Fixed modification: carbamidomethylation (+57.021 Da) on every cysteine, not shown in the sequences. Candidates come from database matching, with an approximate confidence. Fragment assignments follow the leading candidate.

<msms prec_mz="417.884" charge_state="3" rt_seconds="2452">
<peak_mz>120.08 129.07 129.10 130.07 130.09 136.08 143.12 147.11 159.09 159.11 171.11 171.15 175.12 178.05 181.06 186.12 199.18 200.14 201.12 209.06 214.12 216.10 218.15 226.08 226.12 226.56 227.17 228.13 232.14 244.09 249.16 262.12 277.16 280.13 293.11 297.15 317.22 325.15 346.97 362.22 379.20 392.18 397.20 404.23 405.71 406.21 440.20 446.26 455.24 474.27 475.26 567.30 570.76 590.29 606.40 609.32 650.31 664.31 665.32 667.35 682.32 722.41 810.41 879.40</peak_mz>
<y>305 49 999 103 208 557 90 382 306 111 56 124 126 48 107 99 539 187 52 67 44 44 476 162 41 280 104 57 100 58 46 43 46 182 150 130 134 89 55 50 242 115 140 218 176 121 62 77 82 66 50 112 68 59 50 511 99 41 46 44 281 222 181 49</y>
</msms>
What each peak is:
ion	m/z
y1 +K	147.11
y2 +A	218.15
y3 +W	404.23
y4 +Y	567.30
y5 +D	682.32
y6 +K	810.41
y6^2	405.71
y7^2 +V	455.24
b2 +EN	244.09
y1-18	129.10
y1-17	130.09
y2-18	200.14
y2-17	201.12
y5-18	664.31
y6-17^2	397.20
b2-18	226.08
b3-18	325.15
a2	216.10
Imm-Y	136.08
Imm-W	159.09
Shortlist:
1) ENVVKDYWAK, probability 0.99
Chemical formula: C58H86N14O17; Theoretical neutral mass: 1250.6295 Da; Share of listed intensity explained: 48%; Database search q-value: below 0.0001; Neutral mass: 1250.630 Da; Specificity: one end was not made by the enzyme

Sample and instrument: Sample origin: Fervidobacterium pennivorans DSM 9078. Conditions of this sample: strain: DSM 9078; genome: CP003260. enzyme=trypsin. Tandem mass spectra were obtained on Orbitrap Exploris 480.